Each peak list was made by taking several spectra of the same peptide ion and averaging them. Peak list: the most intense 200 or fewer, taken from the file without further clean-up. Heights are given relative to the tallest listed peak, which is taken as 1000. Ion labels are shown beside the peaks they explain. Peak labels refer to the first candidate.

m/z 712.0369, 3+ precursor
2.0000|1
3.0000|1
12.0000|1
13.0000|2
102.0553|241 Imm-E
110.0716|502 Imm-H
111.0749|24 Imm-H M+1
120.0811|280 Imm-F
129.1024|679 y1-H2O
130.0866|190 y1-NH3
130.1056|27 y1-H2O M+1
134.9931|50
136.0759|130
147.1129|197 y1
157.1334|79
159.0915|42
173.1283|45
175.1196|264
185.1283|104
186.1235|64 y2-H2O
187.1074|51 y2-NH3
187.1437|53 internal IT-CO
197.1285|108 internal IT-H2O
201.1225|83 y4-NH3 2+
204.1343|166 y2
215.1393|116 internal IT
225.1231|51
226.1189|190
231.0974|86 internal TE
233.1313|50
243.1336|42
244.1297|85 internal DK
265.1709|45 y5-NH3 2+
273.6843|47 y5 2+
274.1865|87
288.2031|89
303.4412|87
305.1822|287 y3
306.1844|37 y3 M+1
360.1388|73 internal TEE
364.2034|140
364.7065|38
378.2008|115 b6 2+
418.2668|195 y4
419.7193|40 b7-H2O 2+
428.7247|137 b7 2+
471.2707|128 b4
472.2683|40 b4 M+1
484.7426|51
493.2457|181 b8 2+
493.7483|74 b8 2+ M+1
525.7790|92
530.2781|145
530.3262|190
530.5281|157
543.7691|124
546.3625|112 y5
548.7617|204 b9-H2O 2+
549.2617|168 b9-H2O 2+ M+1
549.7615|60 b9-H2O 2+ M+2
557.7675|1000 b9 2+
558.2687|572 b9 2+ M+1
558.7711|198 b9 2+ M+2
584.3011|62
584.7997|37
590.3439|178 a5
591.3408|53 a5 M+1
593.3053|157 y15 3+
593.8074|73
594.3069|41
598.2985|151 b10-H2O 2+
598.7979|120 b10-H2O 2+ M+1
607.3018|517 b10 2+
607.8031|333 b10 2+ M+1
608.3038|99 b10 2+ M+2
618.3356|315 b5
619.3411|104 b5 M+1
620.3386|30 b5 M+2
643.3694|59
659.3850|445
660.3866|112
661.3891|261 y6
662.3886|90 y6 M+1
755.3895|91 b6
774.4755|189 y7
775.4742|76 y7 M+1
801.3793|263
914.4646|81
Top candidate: RTVNFHTEEVM[Oxidation]LDKITGK, 99%
Formula: C92H152N26O30S
Calculated monoisotopic mass: 2133.0888 Da
Intensity explained: 73%
Bond coverage: 15 of 17
Stretches of unproven order: R1-V3

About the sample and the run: The sample analysed here came from Escherichia coli. How were the ions fragmented? By HCD.